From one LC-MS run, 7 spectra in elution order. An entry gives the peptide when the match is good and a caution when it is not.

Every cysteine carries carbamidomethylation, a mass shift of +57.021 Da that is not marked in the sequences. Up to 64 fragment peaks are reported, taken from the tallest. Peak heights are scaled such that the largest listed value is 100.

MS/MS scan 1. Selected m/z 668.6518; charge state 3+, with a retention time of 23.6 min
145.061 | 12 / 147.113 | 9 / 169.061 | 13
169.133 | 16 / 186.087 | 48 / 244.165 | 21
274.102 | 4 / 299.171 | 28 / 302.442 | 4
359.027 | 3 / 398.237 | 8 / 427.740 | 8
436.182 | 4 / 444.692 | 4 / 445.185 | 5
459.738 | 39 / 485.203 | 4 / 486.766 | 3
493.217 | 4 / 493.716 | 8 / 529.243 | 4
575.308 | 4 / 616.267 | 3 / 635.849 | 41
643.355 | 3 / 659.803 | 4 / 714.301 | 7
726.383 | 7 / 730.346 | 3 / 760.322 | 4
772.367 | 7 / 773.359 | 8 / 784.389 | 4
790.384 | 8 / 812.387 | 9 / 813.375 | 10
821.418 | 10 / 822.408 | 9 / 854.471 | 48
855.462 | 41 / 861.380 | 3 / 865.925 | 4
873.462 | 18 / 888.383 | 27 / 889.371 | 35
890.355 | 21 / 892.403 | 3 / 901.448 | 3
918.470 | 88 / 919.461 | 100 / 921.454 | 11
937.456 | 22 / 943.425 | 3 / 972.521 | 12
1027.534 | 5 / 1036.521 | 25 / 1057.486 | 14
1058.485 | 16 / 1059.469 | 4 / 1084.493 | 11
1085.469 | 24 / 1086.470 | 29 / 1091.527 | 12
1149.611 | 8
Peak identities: 147.113 y1, 821.418 y7, 918.470 y8, 459.738 y8++, 822.408 y14++, 865.925 y15++, 145.061 b2, 274.102 b3, 890.355 b8, 1086.470 b10, 854.471 y8-CH4SO, 901.448 y8-NH3, 427.740 y8-CH4SO++, 485.203 b9-H2O++
Candidate: SGQ(deam)SEDRQ(deam)PVPGQQM(ox)TLK
Confidence: medium, 65%
Alternative assignments: nothing close

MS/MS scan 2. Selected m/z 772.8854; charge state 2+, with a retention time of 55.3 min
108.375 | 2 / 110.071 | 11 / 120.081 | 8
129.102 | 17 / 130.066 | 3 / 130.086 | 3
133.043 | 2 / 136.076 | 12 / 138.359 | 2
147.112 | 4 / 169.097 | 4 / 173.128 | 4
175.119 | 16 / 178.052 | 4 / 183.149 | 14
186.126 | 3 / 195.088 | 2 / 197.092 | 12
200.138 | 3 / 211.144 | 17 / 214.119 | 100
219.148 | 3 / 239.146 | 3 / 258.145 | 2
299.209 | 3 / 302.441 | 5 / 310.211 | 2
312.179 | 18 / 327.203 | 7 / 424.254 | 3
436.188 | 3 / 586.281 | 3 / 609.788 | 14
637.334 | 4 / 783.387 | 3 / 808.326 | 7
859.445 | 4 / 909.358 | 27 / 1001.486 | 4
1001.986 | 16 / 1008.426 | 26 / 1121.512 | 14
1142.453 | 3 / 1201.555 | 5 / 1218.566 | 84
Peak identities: 147.112 y1, 436.188 y3, 808.326 y6, 909.358 y7, 1008.426 y8, 1121.512 y9, 1218.566 y10, 609.788 y10++, 214.119 b2, 327.203 b3, 424.254 b4, 129.102 y1-H2O, 130.086 y1-NH3, 258.145 y2-H2O, 1201.555 y10-NH3, 197.092 b2-NH3, 186.126 a2, 299.209 a3, 183.149 int(IP-CO), 211.144 int(IP), 310.211 int(PLV), 133.043 imm C(cam)
Candidate: VNIPLVTNEECQ(deam)K
Confidence: fairly high, 95%
Alternative assignments: nothing close
Modified residues: deamidation on Q12; Molecular formula: C65H109N17O24S; Bond coverage: 8 of 12; Source protein: Plasma kallikrein (KLKB1, P03952)

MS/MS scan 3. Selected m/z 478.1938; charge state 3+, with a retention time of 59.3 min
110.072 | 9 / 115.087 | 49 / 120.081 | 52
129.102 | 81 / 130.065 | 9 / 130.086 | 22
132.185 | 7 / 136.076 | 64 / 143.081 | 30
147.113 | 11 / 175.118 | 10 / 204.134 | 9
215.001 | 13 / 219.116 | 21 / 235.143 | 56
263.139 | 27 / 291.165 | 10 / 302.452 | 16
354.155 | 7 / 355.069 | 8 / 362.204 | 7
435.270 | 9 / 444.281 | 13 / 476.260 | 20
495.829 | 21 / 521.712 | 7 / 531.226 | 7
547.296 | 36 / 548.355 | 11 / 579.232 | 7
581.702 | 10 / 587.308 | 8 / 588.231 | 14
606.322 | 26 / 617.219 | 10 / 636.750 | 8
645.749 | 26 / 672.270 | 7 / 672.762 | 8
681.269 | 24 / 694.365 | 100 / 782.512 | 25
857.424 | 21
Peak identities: 147.113 y1, 204.134 y2, 291.165 y3, 362.204 y4, 606.322 y6, 588.231 y10++, 645.749 y11++, 681.269 y12++, 143.081 b2, 129.102 y1-H2O, 130.086 y1-NH3, 579.232 y10-H2O++, 636.750 y11-H2O++, 672.270 y12-H2O++, 672.762 y12-NH3++, 115.087 a2, 120.081 imm F
Candidate: AADDTWEPFASGK + a calcium ion in place of two protons (+37.947 Da) (site open)
Confidence: fairly high, 90%
Alternative assignments: nothing close
Source protein: Transthyretin (TTR, P02766)

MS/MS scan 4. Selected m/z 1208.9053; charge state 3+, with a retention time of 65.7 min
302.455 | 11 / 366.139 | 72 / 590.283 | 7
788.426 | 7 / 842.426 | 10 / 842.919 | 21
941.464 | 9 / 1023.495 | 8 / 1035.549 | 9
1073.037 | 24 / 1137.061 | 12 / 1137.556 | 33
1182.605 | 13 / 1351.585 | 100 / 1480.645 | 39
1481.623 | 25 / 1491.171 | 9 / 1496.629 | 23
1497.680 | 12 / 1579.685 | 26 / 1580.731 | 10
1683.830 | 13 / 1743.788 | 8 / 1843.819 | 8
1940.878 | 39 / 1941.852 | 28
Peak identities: 1351.585 y11, 1480.645 y12, 1579.685 y13, 1843.819 y15, 1940.878 y16, 788.426 b7, 1182.605 b10, 1683.830 b14, 842.426 b14++, 941.464 b16++, 1137.061 b19++, 1035.549 b9-H2O, 590.283 int(PTYVE), 1137.556 b19++ isotope
Candidate: KLCMAALKHQ(deam)PQEFPTYVEPTNDEICEAFR with an M+1 precursor
Confidence: medium, 75%
Alternative assignments: KLCMAALKHQ(deam)PQ(deam)EFPTYVEPTNDEICEAFR (very low, 5%); KLCMAALKHQPQ(deam)EFPTYVEPTNDEICEAFR with an M+1 precursor (very low, 5%)
Either deamidation, or the instrument picked a heavier isotope.

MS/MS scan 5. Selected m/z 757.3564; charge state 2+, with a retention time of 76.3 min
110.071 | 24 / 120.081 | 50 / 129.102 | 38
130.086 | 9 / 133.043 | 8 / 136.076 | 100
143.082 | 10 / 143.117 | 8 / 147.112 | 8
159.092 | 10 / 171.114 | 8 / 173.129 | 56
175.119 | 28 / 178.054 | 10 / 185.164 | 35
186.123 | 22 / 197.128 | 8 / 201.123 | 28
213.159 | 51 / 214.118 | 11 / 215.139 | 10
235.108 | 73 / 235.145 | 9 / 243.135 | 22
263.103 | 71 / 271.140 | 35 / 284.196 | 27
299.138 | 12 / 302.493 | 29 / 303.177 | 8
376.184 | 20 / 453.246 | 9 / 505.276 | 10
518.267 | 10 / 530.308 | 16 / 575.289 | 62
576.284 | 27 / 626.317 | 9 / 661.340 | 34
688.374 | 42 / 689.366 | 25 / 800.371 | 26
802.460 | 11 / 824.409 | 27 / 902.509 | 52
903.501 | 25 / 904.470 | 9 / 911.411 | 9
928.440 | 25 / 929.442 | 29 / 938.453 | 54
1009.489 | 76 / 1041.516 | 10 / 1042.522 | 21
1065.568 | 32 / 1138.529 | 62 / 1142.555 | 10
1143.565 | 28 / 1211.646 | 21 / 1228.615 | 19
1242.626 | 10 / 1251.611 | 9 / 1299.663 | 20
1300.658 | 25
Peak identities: 175.119 y1, 303.177 y2, 530.308 y4, 661.340 y5, 824.409 y6, 938.453 y7, 1009.489 y8, 1138.529 y9, 1251.611 y10, 626.317 y10++, 263.103 b2, 376.184 b3, 235.108 a2, 120.081 imm F, 136.076 imm Y
Candidate: DFLEANYMNLQR
Confidence: high, 99%
Alternative assignments: nothing close
Modified residues: none; Molecular formula: C66H100N18O21S; Bond coverage: 9 of 11; Source protein: Complement C3 (C3, P01024)

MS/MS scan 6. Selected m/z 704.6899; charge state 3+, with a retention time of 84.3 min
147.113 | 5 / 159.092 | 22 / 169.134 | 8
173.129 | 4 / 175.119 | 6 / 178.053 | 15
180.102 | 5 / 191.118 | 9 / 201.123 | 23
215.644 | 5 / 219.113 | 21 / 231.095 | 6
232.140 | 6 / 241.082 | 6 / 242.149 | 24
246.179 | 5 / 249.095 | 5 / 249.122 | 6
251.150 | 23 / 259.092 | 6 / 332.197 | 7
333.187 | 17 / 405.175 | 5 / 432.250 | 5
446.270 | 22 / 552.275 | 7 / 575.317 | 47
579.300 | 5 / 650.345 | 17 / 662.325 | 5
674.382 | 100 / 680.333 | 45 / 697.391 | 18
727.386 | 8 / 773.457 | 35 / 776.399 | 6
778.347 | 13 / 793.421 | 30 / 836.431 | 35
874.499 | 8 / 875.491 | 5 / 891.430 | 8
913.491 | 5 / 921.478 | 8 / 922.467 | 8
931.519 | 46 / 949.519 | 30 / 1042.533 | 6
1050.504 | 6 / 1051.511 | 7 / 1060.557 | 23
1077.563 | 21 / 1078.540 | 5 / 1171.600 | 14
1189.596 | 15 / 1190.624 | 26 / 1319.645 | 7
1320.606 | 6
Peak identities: 175.119 y1, 232.140 y2, 333.187 y3, 446.270 y4, 575.317 y5, 674.382 y6, 773.457 y7, 874.499 y8, 931.519 y9, 1060.557 y10, 1189.596 y11, 251.150 b2, 552.275 b5, 680.333 b6, 793.421 b7, 922.467 b8, 1051.511 b9, 1042.533 y10-H2O, 1171.600 y11-H2O, 662.325 b6-H2O, 776.399 b7-NH3, 1320.606 b12-H2O, 173.129 int(TV-CO), 201.123 int(TV), 231.095 int(TE), 241.082 int(Q(deam)E-H2O), 242.149 int(QI), 259.092 int(Q(deam)E)
Candidate: LHTEAQIQ(deam)EEGTVVELTGR with an M+1 precursor
Confidence: fairly high, 90%
Alternative assignments: nothing close
Modified residues: deamidation on Q8; Molecular formula: C89H147N25O34; Bond coverage: 15 of 18; Source protein: Alpha-2-macroglobulin (A2M, P01023)

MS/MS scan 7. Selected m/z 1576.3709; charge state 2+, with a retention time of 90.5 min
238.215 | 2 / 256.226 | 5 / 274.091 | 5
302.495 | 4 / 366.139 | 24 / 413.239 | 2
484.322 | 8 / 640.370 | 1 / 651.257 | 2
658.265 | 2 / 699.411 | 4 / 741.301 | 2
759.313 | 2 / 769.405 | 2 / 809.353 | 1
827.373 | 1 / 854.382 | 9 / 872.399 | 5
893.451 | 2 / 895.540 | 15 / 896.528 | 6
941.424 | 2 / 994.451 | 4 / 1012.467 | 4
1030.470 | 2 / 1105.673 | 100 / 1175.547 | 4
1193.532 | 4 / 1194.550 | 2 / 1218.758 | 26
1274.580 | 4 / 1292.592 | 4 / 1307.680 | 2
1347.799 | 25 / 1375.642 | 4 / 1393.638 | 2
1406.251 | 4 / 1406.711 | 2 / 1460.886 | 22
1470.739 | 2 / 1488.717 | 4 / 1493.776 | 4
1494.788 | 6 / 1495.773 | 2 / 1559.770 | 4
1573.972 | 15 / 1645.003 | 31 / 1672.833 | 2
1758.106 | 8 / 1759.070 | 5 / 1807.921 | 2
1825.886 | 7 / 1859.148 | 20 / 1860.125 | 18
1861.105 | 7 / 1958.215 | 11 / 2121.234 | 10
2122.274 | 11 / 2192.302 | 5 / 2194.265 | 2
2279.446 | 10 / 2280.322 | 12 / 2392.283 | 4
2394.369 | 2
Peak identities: 484.322 y4, 699.411 y6, 895.540 y8, 1105.673 y10, 1218.758 y11, 1347.799 y12, 1460.886 y13, 1573.972 y14, 1645.003 y15, 1758.106 y16, 1859.148 y17, 1958.215 y18, 2121.234 y19, 2192.302 y20, 658.265 b7, 759.313 b8, 872.399 b9, 1030.470 b11, 1193.532 b12, 1292.592 b13, 1393.638 b14, 741.301 b8-H2O, 854.382 b9-H2O, 941.424 b10-H2O, 1012.467 b11-H2O, 1274.580 b13-H2O, 1375.642 b14-H2O, 1488.717 b15-H2O, 1559.770 b16-H2O, 1672.833 b17-H2O
Candidate: GGVEDEATLSAYVTIALLEIPLPVTNPIVR with an M+1 precursor
Confidence: high, 99%
Alternative assignments: nothing close
Modified residues: none; Molecular formula: C143H236N34O45; Bond coverage: 17 of 29; Source protein: Pregnancy zone protein (PZP, P20742)

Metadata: Sample organism: Homo sapiens. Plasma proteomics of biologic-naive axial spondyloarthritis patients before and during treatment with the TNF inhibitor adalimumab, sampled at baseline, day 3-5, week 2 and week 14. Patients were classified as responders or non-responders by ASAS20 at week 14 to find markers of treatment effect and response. Plasma depleted of six abundant proteins (Hu6 affinity cartridge), short SDS-PAGE migration, single band excised, trypsin digestion, label-free LC-MS/MS on Q Exactive HF. The sample: material: depleted plasma; treatment: adalimumab; clinical group: axial spondyloarthritis, responder. enzyme=trypsin. Acquisition was done on Q Exactive HF.